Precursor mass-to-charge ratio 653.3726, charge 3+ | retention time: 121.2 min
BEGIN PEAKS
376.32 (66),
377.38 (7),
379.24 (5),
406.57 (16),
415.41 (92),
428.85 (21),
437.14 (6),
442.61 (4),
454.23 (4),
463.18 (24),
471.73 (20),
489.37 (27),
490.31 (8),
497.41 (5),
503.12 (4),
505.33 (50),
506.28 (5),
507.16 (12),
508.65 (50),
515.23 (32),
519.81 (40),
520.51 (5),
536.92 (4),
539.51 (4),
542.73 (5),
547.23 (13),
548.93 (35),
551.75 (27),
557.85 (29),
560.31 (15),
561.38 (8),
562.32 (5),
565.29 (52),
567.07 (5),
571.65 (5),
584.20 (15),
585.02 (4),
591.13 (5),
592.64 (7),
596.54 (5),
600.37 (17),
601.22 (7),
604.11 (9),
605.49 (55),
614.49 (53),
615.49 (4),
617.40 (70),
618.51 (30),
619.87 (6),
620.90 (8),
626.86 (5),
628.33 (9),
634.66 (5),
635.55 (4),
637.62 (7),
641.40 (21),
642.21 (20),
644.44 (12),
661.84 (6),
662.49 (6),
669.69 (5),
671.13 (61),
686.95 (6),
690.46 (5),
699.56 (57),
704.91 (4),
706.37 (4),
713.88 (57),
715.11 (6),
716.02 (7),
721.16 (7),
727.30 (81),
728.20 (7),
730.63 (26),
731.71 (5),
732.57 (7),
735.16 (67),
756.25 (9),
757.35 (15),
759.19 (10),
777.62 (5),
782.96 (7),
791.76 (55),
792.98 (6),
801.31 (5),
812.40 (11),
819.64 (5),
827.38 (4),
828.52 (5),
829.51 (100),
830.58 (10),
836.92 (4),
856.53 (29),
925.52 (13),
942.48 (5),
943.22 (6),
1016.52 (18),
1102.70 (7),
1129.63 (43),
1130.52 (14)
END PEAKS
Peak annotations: y1 at 376.32 | y2 at 505.33 | y4 at 732.57 | y5 at 829.51 | y5++ at 415.41 | y6++ at 471.73 | y7 at 1102.70 | y7++ at 551.75 | b3 at 547.23 | b4 at 644.44 | b5 at 757.35 | b6 at 856.53 | b6++ at 428.85 | b7 at 1016.52 | b7++ at 508.65 | b8 at 1129.63 | b8++ at 565.29 | b10++ at 671.13 | b11++ at 727.30 | b12++ at 791.76 | y3-H2O at 600.37 | y1 isotope at 377.38 | y2 isotope at 506.28 | y3-H2O isotope at 601.22 | y5 isotope at 830.58 | b8 isotope at 1130.52
Matches:
1. [+229.1629]-STEPLVC[+57.0215]LPNLEK[+229.1629] (confident)
Elemental formula: C81[13C]8H150N18[15N]2O26S; Monoisotopic mass: 1957.0960 Da; Explained intensity: 46%; Bonds covered: 10 of 12; From protein: F-box domain-containing protein (PAPYR_993, A0ABQ8UTB3)

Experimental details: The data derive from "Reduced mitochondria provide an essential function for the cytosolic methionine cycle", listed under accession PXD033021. Taxon: Paratrimastix pyriformis. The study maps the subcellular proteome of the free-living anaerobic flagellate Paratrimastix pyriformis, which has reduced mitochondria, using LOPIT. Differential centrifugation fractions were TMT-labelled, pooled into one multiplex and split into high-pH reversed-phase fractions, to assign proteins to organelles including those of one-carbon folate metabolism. Sample conditions: material: cells; tmt channels: differential centrifugation subcellular fractions (LOPIT). Proteolysis: trypsin. Note that the data were acquired on Orbitrap Fusion with CID fragmentation. Fragments were measured at unit resolution, so match them within 0.5 m/z.